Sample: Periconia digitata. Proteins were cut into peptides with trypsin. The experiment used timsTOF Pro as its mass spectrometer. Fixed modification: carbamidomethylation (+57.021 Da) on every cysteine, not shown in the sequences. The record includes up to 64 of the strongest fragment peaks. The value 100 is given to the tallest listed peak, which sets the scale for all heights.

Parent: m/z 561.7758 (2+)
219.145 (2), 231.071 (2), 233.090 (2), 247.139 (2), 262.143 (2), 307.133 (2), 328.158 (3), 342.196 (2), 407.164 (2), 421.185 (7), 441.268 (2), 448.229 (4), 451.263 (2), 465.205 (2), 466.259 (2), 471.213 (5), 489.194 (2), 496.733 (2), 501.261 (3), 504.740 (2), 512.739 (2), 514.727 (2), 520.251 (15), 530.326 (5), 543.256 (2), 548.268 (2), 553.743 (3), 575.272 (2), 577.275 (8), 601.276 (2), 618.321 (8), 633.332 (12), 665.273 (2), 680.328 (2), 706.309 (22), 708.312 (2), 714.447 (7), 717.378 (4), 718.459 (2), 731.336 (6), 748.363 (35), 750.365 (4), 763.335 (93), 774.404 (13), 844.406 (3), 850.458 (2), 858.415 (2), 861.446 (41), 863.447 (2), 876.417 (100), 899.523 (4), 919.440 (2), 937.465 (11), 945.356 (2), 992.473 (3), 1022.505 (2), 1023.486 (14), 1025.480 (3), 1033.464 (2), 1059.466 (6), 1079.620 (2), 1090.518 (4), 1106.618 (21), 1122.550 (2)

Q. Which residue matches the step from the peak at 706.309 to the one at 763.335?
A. Measured gap 57.026 versus residue mass 57.021: a match to glycine (G).

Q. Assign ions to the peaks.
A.
m/z 876.417: y7
m/z 763.335: y6
m/z 706.309: y5
m/z 1023.486: y8
m/z 577.275: y4
m/z 448.229: y3
m/z 247.139: b2
m/z 1122.550: prec
m/z 219.145: a2
m/z 858.415: y7-H2O

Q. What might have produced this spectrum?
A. VFLGEELCR (prob. 99%)
Likely interfering peptide: EMLDLVNCK [z=2] - y3 421.185, b4 489.194, y4 520.251, y5 633.332, y6 748.363, y7 861.446